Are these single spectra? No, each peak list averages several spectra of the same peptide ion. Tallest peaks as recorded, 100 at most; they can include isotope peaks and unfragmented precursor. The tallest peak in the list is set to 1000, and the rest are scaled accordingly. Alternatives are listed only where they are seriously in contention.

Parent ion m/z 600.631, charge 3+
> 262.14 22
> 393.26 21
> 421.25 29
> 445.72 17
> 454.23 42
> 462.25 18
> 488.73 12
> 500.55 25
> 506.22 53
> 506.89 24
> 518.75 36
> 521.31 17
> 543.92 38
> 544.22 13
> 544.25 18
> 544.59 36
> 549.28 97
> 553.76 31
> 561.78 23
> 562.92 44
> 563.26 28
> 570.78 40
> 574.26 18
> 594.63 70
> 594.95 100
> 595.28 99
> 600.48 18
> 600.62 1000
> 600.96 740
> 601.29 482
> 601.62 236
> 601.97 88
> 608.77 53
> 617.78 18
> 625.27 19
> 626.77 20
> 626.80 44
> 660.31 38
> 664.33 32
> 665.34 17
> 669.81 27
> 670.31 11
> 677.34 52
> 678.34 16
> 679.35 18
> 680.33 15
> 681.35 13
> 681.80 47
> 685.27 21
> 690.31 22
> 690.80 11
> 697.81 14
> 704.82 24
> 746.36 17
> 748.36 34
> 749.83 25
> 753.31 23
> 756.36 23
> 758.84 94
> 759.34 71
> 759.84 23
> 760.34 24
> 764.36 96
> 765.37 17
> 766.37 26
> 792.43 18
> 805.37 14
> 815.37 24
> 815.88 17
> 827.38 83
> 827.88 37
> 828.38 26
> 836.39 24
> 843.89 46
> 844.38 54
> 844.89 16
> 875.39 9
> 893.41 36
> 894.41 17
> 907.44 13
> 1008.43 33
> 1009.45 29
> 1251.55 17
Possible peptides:
1. LGLHQDKDESQSSLDK (confidence 99%)
Modified residues: none
Formula: C74H122N22O30
Monoisotopic mass: 1798.8697 Da
Explained intensity: 87%
Bonds covered: 13 of 15
Stretches of unproven order: Q5-D6, S13-L14
Ion assignments: 262.14 = y2, 462.25 = y4, 549.28 = y5, 677.34 = y6, 764.36 = y7, 893.41 = y8, 1008.43 = y9, 690.31 = y12++, 758.84 = y13++, 506.22 = y13+++, 815.37 = y14++, 543.92 = y14+++, 843.89 = y15++, 562.92 = y15+++, 421.25 = b4, 664.33 = b6, 792.43 = b7, 907.44 = b8, 454.23 = b8++, 518.75 = b9++, 669.81 = b12++, 827.38 = b15++, 660.31 = y6-NH3, 746.36 = y7-H2O, 875.39 = y8-H2O, 681.80 = y12-NH3++, 749.83 = y13-H2O++, 553.76 = b10-NH3++, 617.78 = b11-NH3++, 704.82 = b13-NH3++, 393.26 = a4, 594.63 = prec-H2O+++, 594.95 = prec-NH3+++, 600.62 = prec+++, 544.25 = y14+++ isotope, 544.59 = y14+++ 2nd isotope, 563.26 = y15+++ isotope, 595.28 = prec-NH3+++ isotope, 600.96 = prec+++ isotope, 601.29 = prec+++ 2nd isotope, 601.62 = prec+++ 3rd isotope, 665.34 = b6 isotope, 670.31 = b12++ isotope, 678.34 = y6 isotope, 690.80 = y12++ isotope, 759.34 = y13++ isotope, 759.84 = y13++ 2nd isotope, 760.34 = y13++ 3rd isotope, 765.37 = y7 isotope, 815.88 = y14++ isotope, 827.88 = b15++ isotope, 828.38 = b15++ 2nd isotope, 844.38 = y15++ isotope, 844.89 = y15++ 2nd isotope, 894.41 = y8 isotope, 1009.45 = y9 isotope

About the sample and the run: Sample origin: Zea mays. Fragmented by CID.